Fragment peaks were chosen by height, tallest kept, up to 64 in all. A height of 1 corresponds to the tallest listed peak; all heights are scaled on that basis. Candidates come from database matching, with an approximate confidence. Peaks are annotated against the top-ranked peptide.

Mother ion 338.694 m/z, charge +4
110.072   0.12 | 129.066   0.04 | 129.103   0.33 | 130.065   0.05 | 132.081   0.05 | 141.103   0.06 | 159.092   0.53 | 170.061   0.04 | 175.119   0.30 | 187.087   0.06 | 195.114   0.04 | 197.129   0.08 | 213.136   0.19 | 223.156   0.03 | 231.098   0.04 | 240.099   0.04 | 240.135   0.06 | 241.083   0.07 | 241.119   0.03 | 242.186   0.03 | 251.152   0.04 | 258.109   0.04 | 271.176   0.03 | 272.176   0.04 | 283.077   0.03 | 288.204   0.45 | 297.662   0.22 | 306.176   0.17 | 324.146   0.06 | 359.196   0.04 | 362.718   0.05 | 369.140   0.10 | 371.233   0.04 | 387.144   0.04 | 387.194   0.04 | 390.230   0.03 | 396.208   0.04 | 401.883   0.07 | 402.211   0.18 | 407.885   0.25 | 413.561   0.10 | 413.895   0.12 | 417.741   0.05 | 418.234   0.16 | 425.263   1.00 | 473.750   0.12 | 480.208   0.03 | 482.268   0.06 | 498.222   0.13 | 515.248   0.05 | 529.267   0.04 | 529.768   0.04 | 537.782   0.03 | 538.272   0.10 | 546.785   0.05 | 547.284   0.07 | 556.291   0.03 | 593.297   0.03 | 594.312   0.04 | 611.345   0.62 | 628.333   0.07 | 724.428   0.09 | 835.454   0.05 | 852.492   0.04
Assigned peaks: 110.07 [imm. H]; 159.09 [imm. W]; 175.12 [y1]; 213.14 [y3^2]; 223.16 [int. HI-CO]; 240.10 [int. EQ-H2O]; 242.19 [b2]; 251.15 [int. HI]; 258.11 [int. EQ]; 271.18 [y2-NH3]; 288.20 [y2]; 297.66 [y4-NH3^2]; 306.18 [y4^2]; 324.15 [int. WH]; 362.72 [y5^2]; 371.23 [b3]; 413.56 [y9^3]; 413.90 [y9^3 iso1]; 418.23 [y6-NH3^2]; 425.26 [y3]; 515.25 [int. KEEQ]; 546.79 [y8-H2O^2]; 594.31 [y4-NH3]; 611.35 [y4]; 628.33 [b5]; 724.43 [y5]; 835.45 [y6-NH3]; 852.49 [y6]
Best match: LKEEQIWHIR
Confidence: 0.99
PTMs: none | Elemental formula: C62H98N18O16 | Bonds covered: 9 of 9 | Taxon: Homo sapiens | Order not shown by the fragments: none

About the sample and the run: Sample species: Homo sapiens. Proteins were proteolysed with trypsin. Fragmentation used: HCD.